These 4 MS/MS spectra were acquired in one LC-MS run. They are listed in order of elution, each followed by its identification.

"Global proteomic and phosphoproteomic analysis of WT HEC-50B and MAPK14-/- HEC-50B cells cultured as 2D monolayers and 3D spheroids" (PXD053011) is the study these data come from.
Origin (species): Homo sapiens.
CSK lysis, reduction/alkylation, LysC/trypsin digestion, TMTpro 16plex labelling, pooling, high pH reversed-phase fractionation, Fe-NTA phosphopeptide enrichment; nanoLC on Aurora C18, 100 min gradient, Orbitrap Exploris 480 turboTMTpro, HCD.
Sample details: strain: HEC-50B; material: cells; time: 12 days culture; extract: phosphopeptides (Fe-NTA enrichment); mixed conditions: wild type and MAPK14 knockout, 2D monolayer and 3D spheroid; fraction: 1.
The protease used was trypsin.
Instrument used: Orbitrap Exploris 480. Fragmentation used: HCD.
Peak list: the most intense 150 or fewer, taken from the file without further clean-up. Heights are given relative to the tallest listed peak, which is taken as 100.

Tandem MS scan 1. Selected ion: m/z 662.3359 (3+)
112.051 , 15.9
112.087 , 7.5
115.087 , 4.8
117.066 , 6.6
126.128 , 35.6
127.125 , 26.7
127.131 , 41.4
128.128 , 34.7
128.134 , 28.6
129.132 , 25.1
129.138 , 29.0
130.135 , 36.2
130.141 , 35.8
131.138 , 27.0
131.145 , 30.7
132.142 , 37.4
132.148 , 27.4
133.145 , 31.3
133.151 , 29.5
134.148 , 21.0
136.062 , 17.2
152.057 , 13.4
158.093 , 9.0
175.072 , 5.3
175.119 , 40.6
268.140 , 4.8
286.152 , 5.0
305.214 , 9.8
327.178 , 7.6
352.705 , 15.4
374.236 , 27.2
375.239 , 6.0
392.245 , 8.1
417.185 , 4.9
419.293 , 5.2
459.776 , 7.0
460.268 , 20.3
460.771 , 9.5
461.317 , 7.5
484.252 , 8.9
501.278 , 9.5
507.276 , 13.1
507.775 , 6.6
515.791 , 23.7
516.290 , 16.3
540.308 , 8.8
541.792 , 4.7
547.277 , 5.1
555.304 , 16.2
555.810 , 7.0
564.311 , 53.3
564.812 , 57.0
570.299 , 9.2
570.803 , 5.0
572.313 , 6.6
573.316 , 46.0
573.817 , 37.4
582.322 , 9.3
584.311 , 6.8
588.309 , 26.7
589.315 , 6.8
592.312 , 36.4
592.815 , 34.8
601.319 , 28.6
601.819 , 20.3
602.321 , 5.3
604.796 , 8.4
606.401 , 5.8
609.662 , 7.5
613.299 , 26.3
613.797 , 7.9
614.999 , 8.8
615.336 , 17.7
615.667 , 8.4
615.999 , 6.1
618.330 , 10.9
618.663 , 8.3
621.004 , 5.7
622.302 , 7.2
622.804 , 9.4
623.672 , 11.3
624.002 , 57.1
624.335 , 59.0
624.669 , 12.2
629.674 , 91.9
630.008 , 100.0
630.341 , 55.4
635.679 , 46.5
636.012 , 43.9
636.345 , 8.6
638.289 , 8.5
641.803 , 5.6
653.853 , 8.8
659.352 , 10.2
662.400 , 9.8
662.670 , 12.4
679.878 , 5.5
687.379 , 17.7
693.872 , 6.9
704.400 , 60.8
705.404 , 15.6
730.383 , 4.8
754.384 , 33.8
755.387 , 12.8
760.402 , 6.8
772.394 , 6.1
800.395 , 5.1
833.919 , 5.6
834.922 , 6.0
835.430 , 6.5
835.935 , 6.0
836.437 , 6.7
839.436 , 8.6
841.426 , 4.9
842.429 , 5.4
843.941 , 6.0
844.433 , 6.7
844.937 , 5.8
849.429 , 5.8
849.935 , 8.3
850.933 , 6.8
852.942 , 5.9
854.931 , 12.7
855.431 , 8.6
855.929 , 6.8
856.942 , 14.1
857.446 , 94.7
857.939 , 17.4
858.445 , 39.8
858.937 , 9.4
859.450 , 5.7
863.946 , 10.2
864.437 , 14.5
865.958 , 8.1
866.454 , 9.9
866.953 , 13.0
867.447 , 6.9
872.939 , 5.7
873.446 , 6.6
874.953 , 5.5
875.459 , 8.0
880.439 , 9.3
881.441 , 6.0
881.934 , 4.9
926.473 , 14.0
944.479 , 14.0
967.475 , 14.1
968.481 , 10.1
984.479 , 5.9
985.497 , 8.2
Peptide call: (tmtpro)-RQDTRS(ph)PTSAPTQR
Chance of being right: 85%
Close rivals: (tmtpro)-RQDT(ph)RSPTSAPTQR - 15%
The doubt is over which residue is modified.
Molecular formula: C71[13C]7H135N26[15N]2O30P | Error: +2.3 ppm | Organism: Homo sapiens | Neutral mass: 1983.986 Da
Explained peaks for the leading candidate:
* 175.119 = y(1) +R
* 501.278 = y(4) +PTQ
* 572.313 = y(5) +A
* 659.352 = y(6) +S
* 760.402 = y(7) +T
* 857.446 = y(8) +P
* 461.317 = b(1) +(tmtpro)-R
* 704.400 = b(3) +QD
* 352.705 = b(3)^2
* 613.299 = b(7)^2
* 158.093 = y(1)-NH3
* 286.152 = y(2)-NH3
* 484.252 = y(4)-NH3
* 839.436 = y(8)-H2O
* 926.473 = y(9)-H3PO4
* 541.792 = y(10)-H3PO4^2
* 592.312 = y(11)-H3PO4^2
* 687.379 = b(3)-NH3
* 515.791 = b(6)-H3PO4^2
* 564.311 = b(7)-H3PO4^2
* 604.796 = b(7)-NH3^2
* 693.872 = b(10)-H3PO4^2
* 856.942 = b(13)-H3PO4^2
* 629.674 = p-H3PO4^3
* 112.087 = imm. R-NH3
* 305.214 = tag ion
* 126.128 = reporter ion
* 127.125 = reporter ion
* 127.131 = reporter ion
* 128.128 = reporter ion
* 128.134 = reporter ion
* 129.132 = reporter ion
* 129.138 = reporter ion
* 130.135 = reporter ion
* 130.141 = reporter ion
* 131.138 = reporter ion
* 131.145 = reporter ion
* 132.142 = reporter ion
* 132.148 = reporter ion
* 133.145 = reporter ion
* 133.151 = reporter ion
* 134.148 = reporter ion
* 516.290 = b(6)-H3PO4^2 13C
* 564.812 = b(7)-H3PO4^2 13C
* 592.815 = y(11)-H3PO4^2 13C
* 613.797 = b(7)^2 13C
* 630.008 = p-H3PO4^3 13C
* 630.341 = p-H3PO4^3 13C2
* 705.404 = b(3) 13C
* 858.445 = y(8) 13C
* 859.450 = y(8) 13C2

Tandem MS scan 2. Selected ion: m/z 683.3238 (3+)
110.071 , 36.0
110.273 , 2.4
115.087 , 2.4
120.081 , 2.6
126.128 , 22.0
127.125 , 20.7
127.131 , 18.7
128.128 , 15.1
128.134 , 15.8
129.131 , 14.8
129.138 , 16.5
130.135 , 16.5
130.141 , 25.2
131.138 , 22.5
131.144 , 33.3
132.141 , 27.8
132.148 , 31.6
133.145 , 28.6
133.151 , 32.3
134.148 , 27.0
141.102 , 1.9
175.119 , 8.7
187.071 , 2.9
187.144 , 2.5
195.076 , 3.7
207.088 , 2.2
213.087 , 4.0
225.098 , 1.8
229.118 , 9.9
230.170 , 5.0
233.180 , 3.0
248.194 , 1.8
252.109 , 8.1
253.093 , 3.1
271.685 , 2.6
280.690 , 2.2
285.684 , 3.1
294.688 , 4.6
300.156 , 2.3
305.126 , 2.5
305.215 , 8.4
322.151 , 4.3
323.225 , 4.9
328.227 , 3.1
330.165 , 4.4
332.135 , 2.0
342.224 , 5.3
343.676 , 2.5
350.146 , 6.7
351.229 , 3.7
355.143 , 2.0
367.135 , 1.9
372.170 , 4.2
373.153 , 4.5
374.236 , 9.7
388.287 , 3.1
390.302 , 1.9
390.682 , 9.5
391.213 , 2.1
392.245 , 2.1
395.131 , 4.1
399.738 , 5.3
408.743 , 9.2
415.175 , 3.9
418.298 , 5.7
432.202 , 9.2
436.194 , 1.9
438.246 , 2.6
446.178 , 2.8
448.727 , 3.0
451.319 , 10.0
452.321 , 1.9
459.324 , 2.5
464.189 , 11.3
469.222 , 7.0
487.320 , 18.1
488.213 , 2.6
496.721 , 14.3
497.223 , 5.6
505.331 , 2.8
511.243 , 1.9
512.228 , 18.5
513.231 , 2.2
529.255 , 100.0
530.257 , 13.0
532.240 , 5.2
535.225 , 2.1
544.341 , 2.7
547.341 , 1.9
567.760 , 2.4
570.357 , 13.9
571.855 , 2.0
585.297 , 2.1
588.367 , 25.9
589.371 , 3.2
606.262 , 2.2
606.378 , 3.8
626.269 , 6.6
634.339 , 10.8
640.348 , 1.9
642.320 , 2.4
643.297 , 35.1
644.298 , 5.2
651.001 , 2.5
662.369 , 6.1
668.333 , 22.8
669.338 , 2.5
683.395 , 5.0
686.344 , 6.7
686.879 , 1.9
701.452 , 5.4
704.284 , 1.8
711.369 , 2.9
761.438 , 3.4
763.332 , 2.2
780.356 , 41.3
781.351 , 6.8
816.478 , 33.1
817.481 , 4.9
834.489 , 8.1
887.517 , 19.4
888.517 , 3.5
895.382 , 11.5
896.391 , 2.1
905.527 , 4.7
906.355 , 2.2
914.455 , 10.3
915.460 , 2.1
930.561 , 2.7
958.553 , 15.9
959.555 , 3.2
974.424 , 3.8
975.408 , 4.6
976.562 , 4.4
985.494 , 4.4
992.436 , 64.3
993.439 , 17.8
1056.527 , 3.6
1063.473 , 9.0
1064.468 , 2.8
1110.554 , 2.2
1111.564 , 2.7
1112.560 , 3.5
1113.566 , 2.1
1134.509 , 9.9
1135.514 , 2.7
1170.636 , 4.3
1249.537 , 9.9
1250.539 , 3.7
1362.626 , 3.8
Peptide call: (tmtpro)-S(ph)LTLDAAPDHNPPC(cam)R
Chance of being right: 85%
Close rivals: (tmtpro)-SLT(ph)LDAAPDHNPPC(cam)R - 15%
The doubt is over which residue is modified.
Molecular formula: C77[13C]7H136N23[15N]2O30PS | Error: -1.1 ppm | Organism: Homo sapiens | Neutral mass: 2046.950 Da
Explained peaks for the leading candidate:
* 175.119 = y(1) +R
* 432.202 = y(3) +PC(cam)
* 529.255 = y(4) +P
* 643.297 = y(5) +N
* 322.151 = y(5)^2
* 780.356 = y(6) +H
* 390.682 = y(6)^2
* 895.382 = y(7) +D
* 992.436 = y(8) +P
* 496.721 = y(8)^2
* 1063.473 = y(9) +A
* 532.240 = y(9)^2
* 1134.509 = y(10) +A
* 567.760 = y(10)^2
* 1249.537 = y(11) +D
* 1362.626 = y(12) +L
* 585.297 = b(2) +(tmtpro)-S(ph)L
* 686.344 = b(3) +T
* 914.455 = b(5) +LD
* 985.494 = b(6) +A
* 1056.527 = b(7) +A
* 415.175 = y(3)-NH3
* 511.243 = y(4)-H2O
* 512.228 = y(4)-NH3
* 626.269 = y(5)-NH3
* 763.332 = y(6)-NH3
* 974.424 = y(8)-H2O
* 975.408 = y(8)-NH3
* 488.213 = y(8)-NH3^2
* 487.320 = b(2)-H3PO4
* 588.367 = b(3)-H3PO4
* 668.333 = b(3)-H2O
* 701.452 = b(4)-H3PO4
* 816.478 = b(5)-H3PO4
* 887.517 = b(6)-H3PO4
* 958.553 = b(7)-H3PO4
* 1170.636 = b(9)-H3PO4
* 711.369 = b(11)-H3PO4^2
* 187.071 = internal DA
* 213.087 = internal PD
* 225.098 = internal DH-CO
* 229.118 = internal LD
* 252.109 = internal HN
* 253.093 = internal DH
* 300.156 = internal LDA
* 330.165 = internal TLD
* 350.146 = internal PDH
* 355.143 = internal PPC(cam)
* 367.135 = internal DHN
* 464.189 = internal PDHN
* 110.071 = imm. H
* 305.215 = tag ion
* 126.128 = reporter ion
* 127.125 = reporter ion
* 127.131 = reporter ion
* 128.128 = reporter ion
* 128.134 = reporter ion
* 129.131 = reporter ion
* 129.138 = reporter ion
* 130.135 = reporter ion
* 130.141 = reporter ion
* 131.138 = reporter ion
* 131.144 = reporter ion
* 132.141 = reporter ion
* 132.148 = reporter ion
* 133.145 = reporter ion
* 133.151 = reporter ion
* 134.148 = reporter ion
* 497.223 = y(8)^2 13C
* 513.231 = y(4)-NH3 13C
* 530.257 = y(4) 13C
* 589.371 = b(3)-H3PO4 13C
* 644.298 = y(5) 13C
* 669.338 = b(3)-H2O 13C
* 817.481 = b(5)-H3PO4 13C
* 888.517 = b(6)-H3PO4 13C
* 896.391 = y(7) 13C
* 915.460 = b(5) 13C
* 959.555 = b(7)-H3PO4 13C
* 993.439 = y(8) 13C
* 1064.468 = y(9) 13C
* 1135.514 = y(10) 13C
* 1250.539 = y(11) 13C

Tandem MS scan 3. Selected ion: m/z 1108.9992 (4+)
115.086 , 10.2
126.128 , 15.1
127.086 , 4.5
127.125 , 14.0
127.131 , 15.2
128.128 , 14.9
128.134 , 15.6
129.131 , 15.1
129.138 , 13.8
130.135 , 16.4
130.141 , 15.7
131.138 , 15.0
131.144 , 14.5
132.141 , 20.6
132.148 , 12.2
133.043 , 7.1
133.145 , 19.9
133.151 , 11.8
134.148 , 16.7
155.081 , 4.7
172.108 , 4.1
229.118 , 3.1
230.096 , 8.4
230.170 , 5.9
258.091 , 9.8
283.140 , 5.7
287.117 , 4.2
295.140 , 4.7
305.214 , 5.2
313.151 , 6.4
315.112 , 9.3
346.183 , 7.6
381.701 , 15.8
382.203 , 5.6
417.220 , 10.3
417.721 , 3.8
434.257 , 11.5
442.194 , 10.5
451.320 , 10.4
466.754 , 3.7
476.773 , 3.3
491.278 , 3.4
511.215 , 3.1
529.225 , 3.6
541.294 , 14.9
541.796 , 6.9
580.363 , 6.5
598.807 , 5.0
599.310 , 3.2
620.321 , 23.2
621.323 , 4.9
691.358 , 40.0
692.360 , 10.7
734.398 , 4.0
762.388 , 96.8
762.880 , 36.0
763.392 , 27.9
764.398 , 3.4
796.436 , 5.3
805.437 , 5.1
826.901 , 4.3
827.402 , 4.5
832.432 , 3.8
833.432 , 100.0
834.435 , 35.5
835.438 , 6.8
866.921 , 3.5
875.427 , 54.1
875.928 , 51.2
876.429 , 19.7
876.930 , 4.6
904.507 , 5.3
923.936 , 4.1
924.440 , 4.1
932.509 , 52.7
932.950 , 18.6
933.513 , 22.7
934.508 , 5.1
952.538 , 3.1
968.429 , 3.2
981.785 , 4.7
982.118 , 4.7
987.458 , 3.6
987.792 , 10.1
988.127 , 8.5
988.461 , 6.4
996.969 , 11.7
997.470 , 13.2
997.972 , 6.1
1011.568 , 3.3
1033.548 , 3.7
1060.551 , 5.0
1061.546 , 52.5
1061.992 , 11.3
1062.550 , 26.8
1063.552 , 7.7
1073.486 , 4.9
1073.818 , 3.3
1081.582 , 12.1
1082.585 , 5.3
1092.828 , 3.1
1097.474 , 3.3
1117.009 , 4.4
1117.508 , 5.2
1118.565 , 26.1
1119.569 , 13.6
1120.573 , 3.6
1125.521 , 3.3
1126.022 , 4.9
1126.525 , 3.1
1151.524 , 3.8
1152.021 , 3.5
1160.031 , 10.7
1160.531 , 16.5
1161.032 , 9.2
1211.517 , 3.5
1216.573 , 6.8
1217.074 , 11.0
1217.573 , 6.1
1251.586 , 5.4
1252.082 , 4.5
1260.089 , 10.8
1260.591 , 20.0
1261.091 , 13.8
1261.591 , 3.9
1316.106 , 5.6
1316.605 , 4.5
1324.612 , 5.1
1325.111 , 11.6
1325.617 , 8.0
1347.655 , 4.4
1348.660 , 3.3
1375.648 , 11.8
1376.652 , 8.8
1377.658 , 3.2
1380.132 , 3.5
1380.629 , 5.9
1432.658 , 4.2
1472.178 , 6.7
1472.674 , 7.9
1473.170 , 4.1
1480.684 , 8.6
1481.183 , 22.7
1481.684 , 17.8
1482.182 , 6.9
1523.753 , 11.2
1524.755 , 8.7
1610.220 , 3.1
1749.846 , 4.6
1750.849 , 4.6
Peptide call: (tmtpro)-EGEAAAVEGPC(cam)PSQESLS(ph)QEENPEPTEDERSEEK(tmtpro)
Chance of being right: 95%
Close rivals: none found
Molecular formula: C166[13C]14H285N44[15N]4O77PS | Error: +0.1 ppm | Organism: Homo sapiens | Neutral mass: 4431.968 Da
Explained peaks:
* 451.320 = y(1) +K(tmtpro)
* 580.363 = y(2) +E
* 796.436 = y(4) +SE
* 952.538 = y(5) +R
* 476.773 = y(5)^2
* 1081.582 = y(6) +E
* 541.294 = y(6)^2
* 598.807 = y(7)^2 +D
* 1523.753 = y(10) +PTE
* 826.901 = y(11)^2 +E
* 1749.846 = y(12) +P
* 875.427 = y(12)^2
* 996.969 = y(14)^2 +EN
* 1125.521 = y(16)^2 +QE
* 434.257 = b(1) +(tmtpro)-E
* 491.278 = b(2) +G
* 620.321 = b(3) +E
* 691.358 = b(4) +A
* 833.432 = b(6) +AA
* 932.509 = b(7) +V
* 1061.546 = b(8) +E
* 1118.565 = b(9) +G
* 1375.648 = b(11) +PC(cam)
* 866.921 = y(12)-NH3^2
* 923.936 = y(13)-NH3^2
* 1117.009 = y(16)-NH3^2
* 1160.031 = y(17)-H3PO4^2
* 1216.573 = y(18)-H3PO4^2
* 1260.089 = y(19)-H3PO4^2
* 1324.612 = y(20)-H3PO4^2
* 1480.684 = y(23)-H3PO4^2
* 805.437 = a(6)
* 904.507 = a(7)
* 1033.548 = a(8)
* 1347.655 = a(11)
* 127.086 = internal GP-CO
* 155.081 = internal GP
* 229.118 = internal VE
* 230.096 = internal PC(cam)-CO
* 258.091 = internal PC(cam)
* 295.140 = internal PSQ-H2O
* 313.151 = internal PSQ
* 315.112 = internal GPC(cam)
* 442.194 = internal PSQE
* 529.225 = internal PSQES
* 133.043 = imm. C(cam)
* 305.214 = tag ion
* 126.128 = reporter ion
* 127.125 = reporter ion
* 127.131 = reporter ion
* 128.128 = reporter ion
* 128.134 = reporter ion
* 129.131 = reporter ion
* 129.138 = reporter ion
* 130.135 = reporter ion
* 130.141 = reporter ion
* 131.138 = reporter ion
* 131.144 = reporter ion
* 132.141 = reporter ion
* 132.148 = reporter ion
* 133.145 = reporter ion
* 133.151 = reporter ion
* 134.148 = reporter ion
* 541.796 = y(6)^2 13C
* 599.310 = y(7)^2 13C
* 621.323 = b(3) 13C
* 692.360 = b(4) 13C
* 827.402 = y(11)^2 13C
* 834.435 = b(6) 13C
* 835.438 = b(6) 13C2
* 875.928 = y(12)^2 13C
* 876.429 = y(12)^2 13C2
* 876.930 = y(12)^2 13C3
* 924.440 = y(13)-NH3^2 13C
* 933.513 = b(7) 13C
* 934.508 = b(7) 13C2
* 997.470 = y(14)^2 13C
* 997.972 = y(14)^2 13C2
* 1062.550 = b(8) 13C
* 1063.552 = b(8) 13C2
* 1082.585 = y(6) 13C
* 1117.508 = y(16)-NH3^2 13C
* 1119.569 = b(9) 13C
* 1120.573 = b(9) 13C2
* 1126.022 = y(16)^2 13C
* 1126.525 = y(16)^2 13C2
* 1160.531 = y(17)-H3PO4^2 13C
* 1161.032 = y(17)-H3PO4^2 13C2
* 1217.074 = y(18)-H3PO4^2 13C
* 1217.573 = y(18)-H3PO4^2 13C2
* 1260.591 = y(19)-H3PO4^2 13C
* 1261.091 = y(19)-H3PO4^2 13C2
* 1261.591 = y(19)-H3PO4^2 13C3
* 1325.111 = y(20)-H3PO4^2 13C
* 1325.617 = y(20)-H3PO4^2 13C2
* 1348.660 = a(11) 13C
* 1376.652 = b(11) 13C
* 1377.658 = b(11) 13C2
* 1481.183 = y(23)-H3PO4^2 13C
* 1481.684 = y(23)-H3PO4^2 13C2
* 1482.182 = y(23)-H3PO4^2 13C3
* 1524.755 = y(10) 13C
* 1750.849 = y(12) 13C

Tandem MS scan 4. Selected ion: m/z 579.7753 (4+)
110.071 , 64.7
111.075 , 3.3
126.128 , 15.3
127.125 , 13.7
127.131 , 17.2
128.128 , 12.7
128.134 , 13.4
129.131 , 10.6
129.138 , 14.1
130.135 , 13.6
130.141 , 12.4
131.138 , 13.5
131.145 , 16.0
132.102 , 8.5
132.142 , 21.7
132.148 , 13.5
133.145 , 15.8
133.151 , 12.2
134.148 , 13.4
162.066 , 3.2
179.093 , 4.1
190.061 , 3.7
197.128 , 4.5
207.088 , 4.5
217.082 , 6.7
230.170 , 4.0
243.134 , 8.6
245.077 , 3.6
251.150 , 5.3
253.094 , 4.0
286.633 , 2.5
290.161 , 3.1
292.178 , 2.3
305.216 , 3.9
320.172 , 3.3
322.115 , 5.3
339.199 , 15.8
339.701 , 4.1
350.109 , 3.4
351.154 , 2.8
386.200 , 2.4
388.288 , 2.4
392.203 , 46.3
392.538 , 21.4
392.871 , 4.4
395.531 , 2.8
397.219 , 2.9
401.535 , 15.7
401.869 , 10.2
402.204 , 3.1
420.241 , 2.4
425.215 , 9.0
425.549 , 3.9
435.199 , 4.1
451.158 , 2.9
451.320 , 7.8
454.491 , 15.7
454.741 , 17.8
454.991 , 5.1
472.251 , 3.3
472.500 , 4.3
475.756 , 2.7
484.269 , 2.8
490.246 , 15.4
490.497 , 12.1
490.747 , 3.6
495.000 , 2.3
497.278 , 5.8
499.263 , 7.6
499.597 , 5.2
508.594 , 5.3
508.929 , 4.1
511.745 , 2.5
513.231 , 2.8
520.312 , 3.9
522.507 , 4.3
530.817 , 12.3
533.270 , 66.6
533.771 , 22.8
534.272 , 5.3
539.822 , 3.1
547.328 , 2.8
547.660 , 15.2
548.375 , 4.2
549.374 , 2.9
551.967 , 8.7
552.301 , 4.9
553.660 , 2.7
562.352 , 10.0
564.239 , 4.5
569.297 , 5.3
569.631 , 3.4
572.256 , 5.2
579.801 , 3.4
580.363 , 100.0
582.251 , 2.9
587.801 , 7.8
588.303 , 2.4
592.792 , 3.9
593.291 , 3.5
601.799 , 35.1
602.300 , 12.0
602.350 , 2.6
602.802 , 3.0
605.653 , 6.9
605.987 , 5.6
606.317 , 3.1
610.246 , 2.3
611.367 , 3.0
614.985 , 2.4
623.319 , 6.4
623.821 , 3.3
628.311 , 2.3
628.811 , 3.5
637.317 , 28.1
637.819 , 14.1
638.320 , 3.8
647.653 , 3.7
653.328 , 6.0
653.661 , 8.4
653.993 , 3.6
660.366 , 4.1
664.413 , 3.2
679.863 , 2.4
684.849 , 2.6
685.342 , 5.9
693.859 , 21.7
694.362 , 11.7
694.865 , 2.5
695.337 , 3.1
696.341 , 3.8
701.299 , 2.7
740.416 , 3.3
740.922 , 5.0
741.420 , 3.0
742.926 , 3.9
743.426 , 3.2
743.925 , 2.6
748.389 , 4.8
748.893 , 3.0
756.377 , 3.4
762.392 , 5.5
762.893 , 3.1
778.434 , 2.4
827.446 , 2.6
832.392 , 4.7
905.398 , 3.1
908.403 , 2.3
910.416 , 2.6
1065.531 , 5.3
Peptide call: (tmtpro)-RTDLC(cam)DHALHIS(ph)HDEL
Chance of being right: 99%
Close rivals: none found
Molecular formula: C88[13C]7H152N27[15N]2O34PS | Error: +1.3 ppm | Organism: Homo sapiens | Neutral mass: 2315.072 Da
Explained peaks:
* 513.231 = y(4)
* 339.199 = b(3)^2 +(tmtpro)-RTD
* 475.756 = b(5)^2 +LC(cam)
* 1065.531 = b(6) +D
* 533.270 = b(6)^2
* 601.799 = b(7)^2 +H
* 401.535 = b(7)^3
* 637.317 = b(8)^2 +A
* 425.215 = b(8)^3
* 693.859 = b(9)^2 +L
* 762.392 = b(10)^2 +H
* 508.594 = b(10)^3
* 243.134 = y(2)-H2O
* 582.251 = y(5)-H3PO4
* 695.337 = y(6)-H3PO4
* 832.392 = y(7)-H3PO4
* 660.366 = b(3)-NH3
* 592.792 = b(7)-H2O^2
* 628.311 = b(8)-H2O^2
* 684.849 = b(9)-H2O^2
* 685.342 = b(9)-NH3^2
* 217.082 = internal TD
* 245.077 = internal DE
* 251.150 = internal LH
* 253.094 = internal DH
* 110.071 = imm. H
* 305.216 = tag ion
* 126.128 = reporter ion
* 127.125 = reporter ion
* 127.131 = reporter ion
* 128.128 = reporter ion
* 128.134 = reporter ion
* 129.131 = reporter ion
* 129.138 = reporter ion
* 130.135 = reporter ion
* 130.141 = reporter ion
* 131.138 = reporter ion
* 131.145 = reporter ion
* 132.142 = reporter ion
* 132.148 = reporter ion
* 133.145 = reporter ion
* 133.151 = reporter ion
* 134.148 = reporter ion
* 111.075 = imm. H 13C
* 339.701 = b(3)^2 13C
* 401.869 = b(7)^3 13C
* 402.204 = b(7)^3 13C2
* 425.549 = b(8)^3 13C
* 508.929 = b(10)^3 13C
* 533.771 = b(6)^2 13C
* 534.272 = b(6)^2 13C2
* 593.291 = b(7)-H2O^2 13C
* 602.300 = b(7)^2 13C
* 602.802 = b(7)^2 13C2
* 628.811 = b(8)-H2O^2 13C
* 637.819 = b(8)^2 13C
* 638.320 = b(8)^2 13C2
* 694.362 = b(9)^2 13C
* 694.865 = b(9)^2 13C2
* 762.893 = b(10)^2 13C